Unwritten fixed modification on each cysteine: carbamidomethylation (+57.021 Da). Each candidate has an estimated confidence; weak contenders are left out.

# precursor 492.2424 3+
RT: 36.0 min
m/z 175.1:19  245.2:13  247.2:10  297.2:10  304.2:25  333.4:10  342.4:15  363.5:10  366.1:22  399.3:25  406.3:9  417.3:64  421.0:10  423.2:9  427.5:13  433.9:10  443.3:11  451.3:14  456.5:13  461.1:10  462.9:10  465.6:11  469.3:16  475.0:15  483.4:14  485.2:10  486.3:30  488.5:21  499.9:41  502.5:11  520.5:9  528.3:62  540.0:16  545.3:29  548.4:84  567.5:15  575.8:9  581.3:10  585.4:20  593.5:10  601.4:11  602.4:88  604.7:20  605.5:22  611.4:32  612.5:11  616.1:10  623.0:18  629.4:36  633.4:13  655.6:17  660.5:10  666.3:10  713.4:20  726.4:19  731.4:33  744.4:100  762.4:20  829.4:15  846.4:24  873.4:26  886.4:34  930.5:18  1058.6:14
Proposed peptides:
1) RLEETDEGQLER: 0.99
Elemental formula: C59H99N19O25; Precursor mass error: -0.4 ppm; Intensity explained: 49%; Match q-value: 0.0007; Taxon: Pogona vitticeps
Matched peaks:
175.1  y1
304.2  y2
417.3  y3
545.3  y4
602.4  y5
731.4  y6
846.4  y7
399.3  b3
528.3  b4
629.4  b5
744.4  b6
873.4  b7
930.5  b8
1058.6  b9
829.4  y7-NH3
611.4  b5-H2O
726.4  b6-H2O
601.4  a5
486.3  prec-H2O 3+
612.5  b5-H2O 13C

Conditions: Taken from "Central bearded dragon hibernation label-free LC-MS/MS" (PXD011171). Organism of origin: Pogona vitticeps. Protease for the digest: trypsin. MS used: Orbitrap Fusion Lumos. Fragment m/z values are accurate only to about 0.5.